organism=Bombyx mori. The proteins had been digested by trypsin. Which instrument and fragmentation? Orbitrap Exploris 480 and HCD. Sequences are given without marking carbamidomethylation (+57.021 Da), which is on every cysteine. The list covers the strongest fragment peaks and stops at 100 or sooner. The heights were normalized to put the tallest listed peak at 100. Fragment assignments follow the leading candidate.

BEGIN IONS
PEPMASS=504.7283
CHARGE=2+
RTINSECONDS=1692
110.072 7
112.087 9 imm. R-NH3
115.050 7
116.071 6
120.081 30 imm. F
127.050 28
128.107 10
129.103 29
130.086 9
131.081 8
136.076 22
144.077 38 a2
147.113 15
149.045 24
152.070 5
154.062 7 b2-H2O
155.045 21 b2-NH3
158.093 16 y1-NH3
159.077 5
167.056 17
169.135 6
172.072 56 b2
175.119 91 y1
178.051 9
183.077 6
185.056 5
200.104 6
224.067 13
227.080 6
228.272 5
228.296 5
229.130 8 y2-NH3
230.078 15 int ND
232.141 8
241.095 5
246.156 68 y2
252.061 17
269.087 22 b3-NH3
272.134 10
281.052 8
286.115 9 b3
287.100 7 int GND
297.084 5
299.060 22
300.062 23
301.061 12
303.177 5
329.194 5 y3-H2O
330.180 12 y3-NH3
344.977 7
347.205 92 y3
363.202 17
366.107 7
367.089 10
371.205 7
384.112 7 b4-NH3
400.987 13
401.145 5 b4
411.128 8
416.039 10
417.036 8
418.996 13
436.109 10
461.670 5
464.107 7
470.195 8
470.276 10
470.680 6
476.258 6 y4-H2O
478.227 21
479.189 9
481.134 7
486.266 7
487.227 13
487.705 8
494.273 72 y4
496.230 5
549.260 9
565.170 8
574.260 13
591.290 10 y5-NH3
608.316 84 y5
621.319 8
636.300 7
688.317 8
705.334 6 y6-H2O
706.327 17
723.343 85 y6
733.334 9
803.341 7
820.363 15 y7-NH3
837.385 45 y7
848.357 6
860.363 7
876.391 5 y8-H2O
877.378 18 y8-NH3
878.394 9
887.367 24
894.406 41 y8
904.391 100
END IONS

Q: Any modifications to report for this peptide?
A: Nope.

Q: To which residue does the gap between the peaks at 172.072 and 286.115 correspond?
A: The peaks are 114.043 apart, matching asparagine (N) with residue mass 114.043.

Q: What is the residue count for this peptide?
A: A total of 9 residues.

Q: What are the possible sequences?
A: NGNDNFTAR
Posterior probability: 99%

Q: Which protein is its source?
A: Antichymotrypsin-2 (P80034), residues 11 to 19 (shared; other genes: 5).

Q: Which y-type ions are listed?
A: y1, y2, y3, y4, y5, y6, y7 and y8.